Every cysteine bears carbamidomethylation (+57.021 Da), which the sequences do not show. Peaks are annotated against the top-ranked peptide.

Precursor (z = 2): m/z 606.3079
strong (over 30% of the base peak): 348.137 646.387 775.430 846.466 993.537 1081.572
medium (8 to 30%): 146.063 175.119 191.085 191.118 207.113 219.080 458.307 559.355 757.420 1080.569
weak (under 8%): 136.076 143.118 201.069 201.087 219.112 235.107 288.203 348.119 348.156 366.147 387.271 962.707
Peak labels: 175.119 is y1 +R, 288.203 is y2 +L, 387.271 is y3 +V, 458.307 is y4 +A, 559.355 is y5 +T, 646.387 is y6 +S, 775.430 is y7 +E, 846.466 is y8 +A, 993.537 is y9 +F, 1080.569 is y10 +S, 219.080 is b2 +MS, 366.147 is b3 +F, 757.420 is y7-H2O, 201.069 is b2-H2O, 348.137 is b3-H2O, 191.085 is a2, 191.118 is int FA-CO, 201.087 is int AE, 207.113 is int SF-CO, 219.112 is int FA, 235.107 is int SF, 348.156 is int FAE, 1081.572 is y10 isotope
Candidate peptides:
1. MSFAESTAVLR, probability 99%
Precursor mass error: -0.3 ppm | Bonds covered: 10 of 10 | Protein match: Titin (Ttn, A2ASS6) | Organism: Mus musculus | Precursor neutral mass: 1210.601 Da

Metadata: Species of origin: Mus musculus. Recorded for this sample: material: soleus muscle fiber sarcoplasm, laser-microdissected; extract: tryptic digest. The protein sample was treated with trypsin for digestion. Instrument = Q Exactive.